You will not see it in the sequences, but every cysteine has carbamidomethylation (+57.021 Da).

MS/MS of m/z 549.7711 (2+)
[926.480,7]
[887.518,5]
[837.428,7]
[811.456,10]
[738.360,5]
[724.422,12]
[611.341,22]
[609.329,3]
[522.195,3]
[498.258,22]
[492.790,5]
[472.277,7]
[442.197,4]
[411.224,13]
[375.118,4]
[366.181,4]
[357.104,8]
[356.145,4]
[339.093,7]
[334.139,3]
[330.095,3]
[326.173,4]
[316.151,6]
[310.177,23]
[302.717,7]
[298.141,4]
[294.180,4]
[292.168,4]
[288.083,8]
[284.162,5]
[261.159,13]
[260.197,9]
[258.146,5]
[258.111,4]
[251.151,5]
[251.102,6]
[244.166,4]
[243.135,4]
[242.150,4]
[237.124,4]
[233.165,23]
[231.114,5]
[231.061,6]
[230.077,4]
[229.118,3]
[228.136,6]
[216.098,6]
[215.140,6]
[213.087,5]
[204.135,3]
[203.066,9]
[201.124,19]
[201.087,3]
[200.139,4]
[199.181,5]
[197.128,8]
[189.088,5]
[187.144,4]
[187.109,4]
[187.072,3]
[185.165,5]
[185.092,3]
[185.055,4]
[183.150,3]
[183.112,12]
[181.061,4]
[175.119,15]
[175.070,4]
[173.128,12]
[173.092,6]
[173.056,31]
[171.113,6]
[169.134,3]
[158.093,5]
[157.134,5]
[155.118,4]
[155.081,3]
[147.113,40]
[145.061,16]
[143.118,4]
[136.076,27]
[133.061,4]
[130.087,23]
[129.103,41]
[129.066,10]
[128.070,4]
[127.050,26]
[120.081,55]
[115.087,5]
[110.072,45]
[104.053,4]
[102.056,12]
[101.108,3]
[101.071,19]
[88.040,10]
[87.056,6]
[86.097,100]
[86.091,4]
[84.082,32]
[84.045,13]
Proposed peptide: GDDSLLSTYK
Probability: 0.99
PTMs: none
Formula: C47H75N11O19
Calculated monoisotopic mass: 1097.5241 Da
Share of listed intensity explained: 45%
Cleavages seen: 8 of 9
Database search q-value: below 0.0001
Protein match: Chromo domain-containing protein cec-4 (cec-4, Q19972)
Protein positions: 64-73
Organism: Caenorhabditis elegans
Stretches of unproven order: G1-D2
Peak annotations: 86.097 imm. L/I, 129.103 y1-H2O, 147.113 y1, 84.082 imm. K-NH3, 173.056 b2, 136.076 imm. Y, 310.177 y2, 130.087 y1-NH3, 498.258 y4, 611.341 y5, 145.061 a2, 411.224 y3, 724.422 y6, 811.456 y7, 88.040 imm. D, 288.083 b3, 357.104 b4-H2O, 926.480 y8, 316.151 int. DSL, 298.141 int. DSL-H2O, 292.168 y2-H2O, 375.118 b4, 101.108 imm. K

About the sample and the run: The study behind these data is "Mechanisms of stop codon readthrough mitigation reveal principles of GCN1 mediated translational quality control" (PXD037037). Organisms in this study: Caenorhabditis elegans and Homo sapiens. Worm lysates were used for GFP-Trap or UV-crosslinked biotinylated-probe mRNA pull-down. Bound proteins were digested on-bead with the iST kit (trypsin) and measured label-free on a Q Exactive HF. Cleavage enzyme: trypsin. MS/MS on Q Exactive HF, fragmentation by HCD.